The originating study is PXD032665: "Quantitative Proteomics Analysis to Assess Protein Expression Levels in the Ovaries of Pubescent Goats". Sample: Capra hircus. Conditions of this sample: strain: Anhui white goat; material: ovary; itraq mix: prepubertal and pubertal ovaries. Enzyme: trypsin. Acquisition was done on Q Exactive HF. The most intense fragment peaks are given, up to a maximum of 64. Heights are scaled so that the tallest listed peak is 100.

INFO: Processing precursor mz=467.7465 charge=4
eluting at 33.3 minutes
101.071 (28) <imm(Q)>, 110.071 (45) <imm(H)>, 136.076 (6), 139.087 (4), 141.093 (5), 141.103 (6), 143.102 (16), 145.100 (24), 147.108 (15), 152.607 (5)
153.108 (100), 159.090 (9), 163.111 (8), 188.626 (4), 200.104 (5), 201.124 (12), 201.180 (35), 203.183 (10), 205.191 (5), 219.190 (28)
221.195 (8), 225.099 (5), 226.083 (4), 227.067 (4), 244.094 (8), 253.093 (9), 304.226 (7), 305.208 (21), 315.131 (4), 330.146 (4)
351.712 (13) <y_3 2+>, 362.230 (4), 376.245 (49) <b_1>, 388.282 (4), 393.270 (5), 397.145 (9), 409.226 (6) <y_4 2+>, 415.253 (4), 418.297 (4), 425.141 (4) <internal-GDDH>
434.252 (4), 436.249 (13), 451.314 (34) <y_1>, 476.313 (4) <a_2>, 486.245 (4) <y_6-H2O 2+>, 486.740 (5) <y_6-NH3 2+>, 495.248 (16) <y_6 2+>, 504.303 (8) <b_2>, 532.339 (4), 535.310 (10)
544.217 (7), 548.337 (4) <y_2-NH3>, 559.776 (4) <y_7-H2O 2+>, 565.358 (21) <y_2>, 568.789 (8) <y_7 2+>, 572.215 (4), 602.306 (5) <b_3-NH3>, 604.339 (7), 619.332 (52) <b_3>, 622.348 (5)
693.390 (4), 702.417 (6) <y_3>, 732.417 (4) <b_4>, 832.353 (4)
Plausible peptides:
1. [iTRAQ8plex]-AQDLFGDDHNK[iTRAQ8plex] 99%
Calculated mass: 1866.9685 Da; Mass error: -6.2 ppm; Explained intensity: 41%; Backbone bonds with an ion: 9 of 10; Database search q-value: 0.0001; Neutral mass: 1866.957 Da; Order taken from the database: G6-D7